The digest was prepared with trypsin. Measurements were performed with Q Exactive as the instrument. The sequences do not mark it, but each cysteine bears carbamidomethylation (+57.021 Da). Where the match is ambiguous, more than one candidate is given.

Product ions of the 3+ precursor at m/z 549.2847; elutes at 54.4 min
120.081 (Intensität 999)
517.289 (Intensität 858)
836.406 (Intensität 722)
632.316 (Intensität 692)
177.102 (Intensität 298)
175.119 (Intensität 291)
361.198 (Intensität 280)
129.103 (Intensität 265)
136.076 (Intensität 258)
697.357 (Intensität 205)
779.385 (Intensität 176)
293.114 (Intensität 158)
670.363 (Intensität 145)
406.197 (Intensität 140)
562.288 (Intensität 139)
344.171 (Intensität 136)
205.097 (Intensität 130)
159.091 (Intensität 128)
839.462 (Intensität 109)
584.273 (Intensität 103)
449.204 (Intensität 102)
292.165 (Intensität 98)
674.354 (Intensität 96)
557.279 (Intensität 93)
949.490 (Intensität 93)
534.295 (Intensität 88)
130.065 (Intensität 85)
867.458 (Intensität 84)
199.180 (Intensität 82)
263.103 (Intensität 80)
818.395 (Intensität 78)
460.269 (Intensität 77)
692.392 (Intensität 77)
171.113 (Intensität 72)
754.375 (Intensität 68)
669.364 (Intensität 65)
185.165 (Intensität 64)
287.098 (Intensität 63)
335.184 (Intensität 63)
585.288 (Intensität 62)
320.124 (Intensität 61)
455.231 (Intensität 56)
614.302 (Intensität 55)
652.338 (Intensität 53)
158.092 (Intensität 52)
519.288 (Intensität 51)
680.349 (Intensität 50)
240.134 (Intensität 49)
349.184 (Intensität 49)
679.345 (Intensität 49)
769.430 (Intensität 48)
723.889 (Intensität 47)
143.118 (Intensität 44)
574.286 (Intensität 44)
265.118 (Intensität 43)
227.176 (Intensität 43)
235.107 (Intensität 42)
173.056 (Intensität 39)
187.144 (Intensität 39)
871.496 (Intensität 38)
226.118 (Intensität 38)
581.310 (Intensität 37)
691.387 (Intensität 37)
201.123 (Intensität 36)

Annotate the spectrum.
y1 +R (175.119); y2 +W (361.198); y3 +V (460.269); y4 +G (517.289); y5 +D (632.316); y6 +F (779.385); y7 +G (836.406); y8 +L (949.490); b2 +YK (292.165); b3 +Y (455.231); b4 +E (584.273); b5 +I (697.357); b5^2 (349.184); b7 +LG (867.458); y1-17 (158.092); y2-17 (344.171); y5-18 (614.302); y7-18 (818.395); b5-18 (679.345); a5 (669.364); a7 (839.462); internal-LG-28 (143.118); internal-LG (171.113); internal-GF-28 (177.102); internal-IL-28 (199.180); internal-GF (205.097); internal-IL (227.176); internal-FD-28 (235.107); internal-FD (263.103); internal-YE-28 (265.118); internal-YE (293.114); internal-GFD (320.124); internal-YEI (406.197); internal-KYEI (534.295); imm F (120.081); imm Y (136.076); imm W (159.091)

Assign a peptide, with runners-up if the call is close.
YKYEILGFDGVWR
Estimated confidence: 99%
Probably mixed in: DGNLVDDFVLSHTGR, charge 3, m/z 548.94; its peaks: b2 (173.056); b3 (287.098); y5 (557.279); y6 (670.363); y7 (769.430)